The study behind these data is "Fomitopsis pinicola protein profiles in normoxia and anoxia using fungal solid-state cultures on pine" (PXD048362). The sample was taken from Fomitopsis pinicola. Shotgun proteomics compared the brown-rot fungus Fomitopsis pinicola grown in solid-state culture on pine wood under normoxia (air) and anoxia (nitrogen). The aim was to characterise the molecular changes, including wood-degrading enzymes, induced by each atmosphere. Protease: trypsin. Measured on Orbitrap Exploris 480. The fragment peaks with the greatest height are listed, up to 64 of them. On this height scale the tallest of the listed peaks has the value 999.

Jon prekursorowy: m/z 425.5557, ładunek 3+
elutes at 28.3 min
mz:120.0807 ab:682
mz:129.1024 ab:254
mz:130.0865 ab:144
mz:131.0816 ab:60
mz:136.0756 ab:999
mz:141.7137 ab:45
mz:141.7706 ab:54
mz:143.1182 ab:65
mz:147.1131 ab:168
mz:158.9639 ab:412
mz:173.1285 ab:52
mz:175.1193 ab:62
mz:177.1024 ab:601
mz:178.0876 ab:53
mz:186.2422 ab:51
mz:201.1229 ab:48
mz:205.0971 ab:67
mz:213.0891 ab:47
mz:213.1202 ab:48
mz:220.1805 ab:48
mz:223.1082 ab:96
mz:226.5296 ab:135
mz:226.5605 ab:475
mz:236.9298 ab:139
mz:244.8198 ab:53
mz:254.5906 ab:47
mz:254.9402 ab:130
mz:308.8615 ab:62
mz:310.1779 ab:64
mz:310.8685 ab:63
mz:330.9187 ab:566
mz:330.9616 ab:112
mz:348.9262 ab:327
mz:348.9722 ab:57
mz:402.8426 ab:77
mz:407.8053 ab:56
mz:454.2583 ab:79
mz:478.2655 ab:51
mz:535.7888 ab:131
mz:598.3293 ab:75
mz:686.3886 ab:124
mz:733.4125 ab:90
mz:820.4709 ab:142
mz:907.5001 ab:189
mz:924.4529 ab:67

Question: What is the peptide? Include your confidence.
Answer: GFYSSVRPAYK
Probability correct: 0.99

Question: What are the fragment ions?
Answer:
147.1131  y1
310.1779  y2
478.2655  y4
820.4709  y7
907.5001  y8
454.2583  y8^2+
535.7888  y9^2+
205.0971  b2
129.1024  y1-18
130.0865  y1-17
177.1024  a2
120.0807  immonium F
136.0756  immonium Y